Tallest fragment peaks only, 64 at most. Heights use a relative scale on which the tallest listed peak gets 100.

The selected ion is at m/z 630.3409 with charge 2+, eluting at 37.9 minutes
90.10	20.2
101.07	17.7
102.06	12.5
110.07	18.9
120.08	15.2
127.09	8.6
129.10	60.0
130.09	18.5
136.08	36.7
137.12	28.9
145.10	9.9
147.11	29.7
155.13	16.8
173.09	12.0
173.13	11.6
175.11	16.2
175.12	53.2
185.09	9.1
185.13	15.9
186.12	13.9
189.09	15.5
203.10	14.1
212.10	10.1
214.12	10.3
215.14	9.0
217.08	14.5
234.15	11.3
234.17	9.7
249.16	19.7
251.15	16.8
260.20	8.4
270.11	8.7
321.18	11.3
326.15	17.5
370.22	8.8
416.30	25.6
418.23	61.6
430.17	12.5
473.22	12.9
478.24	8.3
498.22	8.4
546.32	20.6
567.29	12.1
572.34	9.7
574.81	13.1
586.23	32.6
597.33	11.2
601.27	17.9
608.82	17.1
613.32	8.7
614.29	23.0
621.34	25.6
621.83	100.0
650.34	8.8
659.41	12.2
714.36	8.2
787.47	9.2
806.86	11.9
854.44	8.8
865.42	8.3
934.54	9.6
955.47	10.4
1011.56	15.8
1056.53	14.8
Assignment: [+26.0157]-QGNFQIKPSSK
Posterior probability: 90%
Could also be: none
PTMs: an acetaldehyde adduct on the N-terminus | Calculated monoisotopic mass: 1258.6670 Da | Share of listed intensity explained: 42% | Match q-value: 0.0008 | Order taken from the database: Q1-G2
Peaks accounted for: 101.07 Q immonium | 120.08 F immonium | 127.09 a1 | 129.10 y1-H2O | 130.09 y1-NH3 | 147.11 y1 | 212.10 b2 | 234.15 y2 | 321.18 y3 | 326.15 b3 | 418.23 y4 | 473.22 b4 | 546.32 y5 | 601.27 b5 | 621.34 precursor-H2O++ | 621.83 precursor-NH3++ | 659.41 y6 | 714.36 b6 | 787.47 y7 | 934.54 y8

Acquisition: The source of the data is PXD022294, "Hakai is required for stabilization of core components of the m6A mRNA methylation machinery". The biological source of the sample is Drosophila melanogaster. Recorded for this sample: strain: S2R+; material: cells; silac mix: Hakai knockdown (heavy) vs lacZ control knockdown (light), forward. The digest was prepared with trypsin. For these measurements the instrument was Q Exactive Plus and fragmentation was done by HCD.